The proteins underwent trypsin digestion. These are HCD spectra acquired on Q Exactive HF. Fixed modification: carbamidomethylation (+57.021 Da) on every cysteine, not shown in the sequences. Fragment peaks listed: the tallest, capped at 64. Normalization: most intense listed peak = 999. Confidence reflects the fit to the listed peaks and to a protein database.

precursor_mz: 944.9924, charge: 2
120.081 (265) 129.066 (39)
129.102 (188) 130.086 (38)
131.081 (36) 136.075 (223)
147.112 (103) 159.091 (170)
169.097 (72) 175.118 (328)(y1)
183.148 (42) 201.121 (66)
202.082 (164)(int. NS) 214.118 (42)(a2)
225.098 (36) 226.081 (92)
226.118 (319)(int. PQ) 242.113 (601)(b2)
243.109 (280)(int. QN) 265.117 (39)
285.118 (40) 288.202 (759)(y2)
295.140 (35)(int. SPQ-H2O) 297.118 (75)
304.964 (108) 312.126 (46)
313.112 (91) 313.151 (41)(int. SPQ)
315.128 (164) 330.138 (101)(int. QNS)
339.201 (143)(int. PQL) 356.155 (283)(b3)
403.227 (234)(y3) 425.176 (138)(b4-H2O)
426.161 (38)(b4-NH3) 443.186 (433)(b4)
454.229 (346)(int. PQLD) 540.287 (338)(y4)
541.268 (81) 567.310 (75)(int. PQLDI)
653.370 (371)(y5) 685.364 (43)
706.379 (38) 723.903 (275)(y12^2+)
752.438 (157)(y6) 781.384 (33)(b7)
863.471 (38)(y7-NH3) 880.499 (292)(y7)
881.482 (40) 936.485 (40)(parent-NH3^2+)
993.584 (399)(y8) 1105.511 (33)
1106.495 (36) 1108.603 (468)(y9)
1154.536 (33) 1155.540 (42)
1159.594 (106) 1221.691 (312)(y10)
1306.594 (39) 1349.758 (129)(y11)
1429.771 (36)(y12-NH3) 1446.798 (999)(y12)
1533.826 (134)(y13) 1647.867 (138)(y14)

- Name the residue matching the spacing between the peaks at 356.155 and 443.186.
  The residue mass of serine (S) is 87.032, which matches the gap of 87.031.

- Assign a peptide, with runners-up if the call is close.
  [Acetyl]-AQNSPQLDIQVLHDLR (near certain, 99%)